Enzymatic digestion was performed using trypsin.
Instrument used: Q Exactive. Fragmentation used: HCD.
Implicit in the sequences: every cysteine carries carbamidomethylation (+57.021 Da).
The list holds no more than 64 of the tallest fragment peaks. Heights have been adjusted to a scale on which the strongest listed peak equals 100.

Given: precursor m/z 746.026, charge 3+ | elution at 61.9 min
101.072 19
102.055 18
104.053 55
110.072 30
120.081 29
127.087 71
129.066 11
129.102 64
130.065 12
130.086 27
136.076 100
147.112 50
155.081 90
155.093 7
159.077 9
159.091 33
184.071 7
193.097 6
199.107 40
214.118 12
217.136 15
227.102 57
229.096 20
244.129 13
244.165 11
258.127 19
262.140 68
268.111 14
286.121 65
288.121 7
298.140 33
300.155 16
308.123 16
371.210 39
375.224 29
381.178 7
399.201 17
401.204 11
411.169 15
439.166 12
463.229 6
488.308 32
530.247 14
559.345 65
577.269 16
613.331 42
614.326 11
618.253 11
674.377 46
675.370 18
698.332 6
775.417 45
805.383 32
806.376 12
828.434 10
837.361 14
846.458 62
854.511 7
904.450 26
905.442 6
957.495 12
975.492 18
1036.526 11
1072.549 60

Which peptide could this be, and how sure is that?
GPMIMSGYVNDPEATNALIDK
ID confidence: 99%

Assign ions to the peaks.
mz,ion
102.055,imm. E
104.053,imm. M
127.087,a2
129.102,y1-H2O
130.086,y1-NH3
136.076,imm. Y
147.112,y1
155.081,b2
199.107,internal-PE-CO
214.118,internal-VN
227.102,internal-PE
244.129,y2-H2O
258.127,a3
262.140,y2
268.111,b3-H2O
286.121,b3
298.140,internal-PEA
308.123,internal-SGY
371.210,a4
375.224,y3
399.201,b4
439.166,internal-MSGY
488.308,y4
530.247,b5
559.345,y5
837.361,b8
957.495,y9-NH3

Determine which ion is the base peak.
m/z 136.076 = imm. Y; the immonium ion of tyrosine.

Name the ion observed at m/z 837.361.
m/z 837.361 is labelled b8, which refers to the first 8 residues (GPMIMSGY), charge 1+.

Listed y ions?
y1, y2, y3, y4 and y5.